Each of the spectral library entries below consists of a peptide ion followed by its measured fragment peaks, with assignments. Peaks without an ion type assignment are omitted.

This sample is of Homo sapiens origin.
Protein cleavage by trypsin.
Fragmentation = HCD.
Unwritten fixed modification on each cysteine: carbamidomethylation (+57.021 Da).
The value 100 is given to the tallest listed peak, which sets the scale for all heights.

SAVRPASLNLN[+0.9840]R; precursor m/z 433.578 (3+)
131.082 74 a2
159.076 35 b2
173.129 11 int SL-28
175.119 49 y1
201.123 7 int SL
228.134 7 int LN
256.177 9 int VR
290.145 17 y2
403.230 37 y3
414.246 11 b4
511.303 7 b5
517.273 100 y4
562.315 10 y10-17^2
570.828 44 y10^2
582.334 12 b6
630.354 9 y5
651.356 31 b7-18
669.368 56 b7
782.455 16 b8
885.481 12 y8
Confidence in the match: 0.99